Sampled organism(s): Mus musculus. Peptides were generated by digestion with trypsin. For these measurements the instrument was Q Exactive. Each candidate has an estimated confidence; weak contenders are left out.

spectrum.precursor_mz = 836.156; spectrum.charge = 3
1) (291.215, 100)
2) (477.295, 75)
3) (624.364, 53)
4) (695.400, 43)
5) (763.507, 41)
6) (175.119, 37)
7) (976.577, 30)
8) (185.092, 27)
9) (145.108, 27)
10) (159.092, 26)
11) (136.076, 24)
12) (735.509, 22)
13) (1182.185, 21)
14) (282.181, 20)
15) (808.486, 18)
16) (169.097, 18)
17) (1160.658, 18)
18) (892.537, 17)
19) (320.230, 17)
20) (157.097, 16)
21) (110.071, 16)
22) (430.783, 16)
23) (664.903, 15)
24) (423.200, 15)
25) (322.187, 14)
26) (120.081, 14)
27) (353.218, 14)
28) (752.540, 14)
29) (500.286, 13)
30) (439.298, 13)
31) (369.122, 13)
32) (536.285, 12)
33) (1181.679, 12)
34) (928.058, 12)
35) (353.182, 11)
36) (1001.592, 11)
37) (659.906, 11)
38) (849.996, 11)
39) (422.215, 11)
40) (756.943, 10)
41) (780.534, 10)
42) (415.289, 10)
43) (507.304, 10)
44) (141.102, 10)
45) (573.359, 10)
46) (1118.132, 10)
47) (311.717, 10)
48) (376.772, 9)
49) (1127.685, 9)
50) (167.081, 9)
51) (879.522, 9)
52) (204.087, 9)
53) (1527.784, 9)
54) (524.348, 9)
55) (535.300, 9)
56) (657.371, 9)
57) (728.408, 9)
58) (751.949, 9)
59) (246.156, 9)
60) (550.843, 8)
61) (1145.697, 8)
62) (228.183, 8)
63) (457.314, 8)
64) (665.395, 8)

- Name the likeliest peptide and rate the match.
  1) [+144.1021]-RRPILPPTSPSPSPALAFWK[+144.1021] (0.99)

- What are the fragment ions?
    120.081 immonium F
  141.102 int PA-CO
  145.108 tag ion
  157.097 int SP-CO
  159.092 immonium W
  167.081 int SP-H2O
  169.097 int PA
  185.092 int SP
  282.181 int PAL
  291.215 y1
  353.182 int PSPA
  353.218 int PALA
  430.783 b6-NH3++
  439.298 b6++
  457.314 b2
  477.295 y2
  500.286 int PALAF
  624.364 y3
  664.903 b11-H2O++
  665.395 b11-NH3++
  695.400 y4
  752.540 a5
  756.943 b13-H2O++
  763.507 b5-NH3
  780.534 b5
  808.486 y5
  849.996 b15++
  879.522 y6
  976.577 y7
  1145.697 b9-NH3
  1160.658 y9

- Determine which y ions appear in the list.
  y1, y2, y3, y4, y5, y6, y7 and y9.

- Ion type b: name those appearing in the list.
  b2, b5, b6 and b15.